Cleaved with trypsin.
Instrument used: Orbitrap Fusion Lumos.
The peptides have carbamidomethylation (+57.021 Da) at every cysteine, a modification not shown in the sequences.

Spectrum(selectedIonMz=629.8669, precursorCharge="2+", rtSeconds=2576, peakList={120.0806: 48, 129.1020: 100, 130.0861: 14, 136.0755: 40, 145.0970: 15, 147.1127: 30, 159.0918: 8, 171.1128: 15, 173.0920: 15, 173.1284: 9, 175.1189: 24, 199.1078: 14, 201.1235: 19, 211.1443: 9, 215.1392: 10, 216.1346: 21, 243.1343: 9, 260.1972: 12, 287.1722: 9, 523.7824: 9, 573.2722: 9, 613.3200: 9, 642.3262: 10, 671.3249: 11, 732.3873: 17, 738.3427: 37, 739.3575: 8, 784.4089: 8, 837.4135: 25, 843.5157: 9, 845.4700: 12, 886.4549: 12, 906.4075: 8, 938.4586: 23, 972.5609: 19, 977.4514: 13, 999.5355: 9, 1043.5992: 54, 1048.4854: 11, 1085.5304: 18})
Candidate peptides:
1) SKAEEVLEILK 99%
Elemental formula: C56H99N13O19
Mass error: +1.0 ppm
Explained intensity: 40%
Bond coverage: 6 of 10
Measured neutral mass: 1257.719 Da
Fragment assignments: [(129.1020, "y1-18"), (130.0861, "y1-17"), (147.1127, "y1"), (199.1078, "b2-17"), (216.1346, "b2"), (260.1972, "y2"), (287.1722, "b3"), (843.5157, "y7"), (886.4549, "b8"), (972.5609, "y8"), (999.5355, "b9"), (1043.5992, "y9")]